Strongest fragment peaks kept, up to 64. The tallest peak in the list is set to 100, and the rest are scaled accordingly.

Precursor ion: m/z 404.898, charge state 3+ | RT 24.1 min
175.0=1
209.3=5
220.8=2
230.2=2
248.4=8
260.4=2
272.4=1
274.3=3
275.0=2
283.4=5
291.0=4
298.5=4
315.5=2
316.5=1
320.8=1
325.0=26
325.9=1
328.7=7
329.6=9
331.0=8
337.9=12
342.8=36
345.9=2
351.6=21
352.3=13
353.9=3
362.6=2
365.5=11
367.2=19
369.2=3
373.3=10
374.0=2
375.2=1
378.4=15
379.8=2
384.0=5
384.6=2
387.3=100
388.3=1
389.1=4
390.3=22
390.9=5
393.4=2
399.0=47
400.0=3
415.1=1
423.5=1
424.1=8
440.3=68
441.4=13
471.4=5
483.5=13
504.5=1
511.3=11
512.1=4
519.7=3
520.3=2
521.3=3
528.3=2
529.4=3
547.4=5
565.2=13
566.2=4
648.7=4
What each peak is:
y4^2+	220.8
y6^2+	325.0
b4-H2O^2+	342.8
b4^2+	351.6
b1	367.2
b5-H2O^2+	378.4
b5^2+	387.3
precursor-H2O^3+	399.0
y8^2+	424.1
y4	440.3
y4 13C	441.4
b7^2+	471.4
y5	511.3
y5 13C	512.1
b3	565.2
b3 13C	566.2
Sequence: [TMT6plex]-HPTHAPAPR
Certainty: 99%
Mods: a TMT 6/10/11-plex tag on the N-terminus; Elemental formula: C51[13C]4H86N17[15N]O13; Explained intensity: 65%; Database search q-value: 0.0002; From protein: Uncharacterized protein (PAPYR_10654, A0ABQ8U5H4); Position in protein: 111-119; Species: Paratrimastix pyriformis; Residues the ladder does not order: P2-T3, P6-A7, P8-R9

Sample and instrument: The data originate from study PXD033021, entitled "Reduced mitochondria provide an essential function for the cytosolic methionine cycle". Source organism: Paratrimastix pyriformis. Conditions of this sample: material: cells; tmt channels: differential centrifugation subcellular fractions (LOPIT). Enzyme used for proteolysis: trypsin. Fragmentation: CID; instrument: Orbitrap Fusion. Fragment masses are of low resolution, good to about 0.5 m/z.